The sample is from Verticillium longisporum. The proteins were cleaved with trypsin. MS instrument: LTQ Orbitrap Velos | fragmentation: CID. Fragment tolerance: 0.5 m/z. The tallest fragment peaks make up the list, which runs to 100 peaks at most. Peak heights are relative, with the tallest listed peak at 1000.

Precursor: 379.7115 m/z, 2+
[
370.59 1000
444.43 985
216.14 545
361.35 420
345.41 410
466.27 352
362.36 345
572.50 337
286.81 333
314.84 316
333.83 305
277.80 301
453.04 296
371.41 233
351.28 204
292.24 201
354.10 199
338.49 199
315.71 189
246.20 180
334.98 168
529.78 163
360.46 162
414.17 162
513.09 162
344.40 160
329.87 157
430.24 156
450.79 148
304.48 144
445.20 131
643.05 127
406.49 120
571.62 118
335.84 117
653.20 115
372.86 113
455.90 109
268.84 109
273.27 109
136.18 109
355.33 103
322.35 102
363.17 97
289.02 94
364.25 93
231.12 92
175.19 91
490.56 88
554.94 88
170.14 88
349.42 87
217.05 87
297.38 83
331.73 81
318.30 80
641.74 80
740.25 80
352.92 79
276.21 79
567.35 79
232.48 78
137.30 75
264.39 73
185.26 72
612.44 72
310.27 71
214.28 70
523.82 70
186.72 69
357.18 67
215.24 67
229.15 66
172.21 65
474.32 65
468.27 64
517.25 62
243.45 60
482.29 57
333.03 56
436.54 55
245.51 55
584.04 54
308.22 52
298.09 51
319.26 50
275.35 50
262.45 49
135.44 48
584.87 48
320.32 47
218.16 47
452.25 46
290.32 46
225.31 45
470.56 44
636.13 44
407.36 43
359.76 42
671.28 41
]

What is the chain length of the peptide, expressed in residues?
Residues: 7.

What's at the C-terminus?
Arginine, symbol R.

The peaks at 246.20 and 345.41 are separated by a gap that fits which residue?
gap=99.21; residue=valine (V); residue mass=99.07

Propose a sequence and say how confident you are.
DAQVVAR [99%]

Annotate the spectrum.
- y1, 175.19
- y2-17, 229.15
- y2, 246.20
- y5(2+), 286.81
- b3-17, 298.09
- y6(2+), 322.35
- y3, 345.41
- precursor-18(2+), 370.59
- b4, 414.17
- y4, 444.43
- b6-17, 567.35
- y5, 572.50

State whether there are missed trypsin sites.
Missed sites: 0.

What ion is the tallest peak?
Ion precursor-18(2+) is the peak at m/z 370.59: the whole peptide after loss of water.

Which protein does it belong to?
Amidase domain-containing protein (BN1708_015278, A0A0G4N6Y8), residues 156 to 162.

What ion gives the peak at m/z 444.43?
m/z 444.43 is assigned as y4, that is, the last 4 residues (VVAR), charge 1+.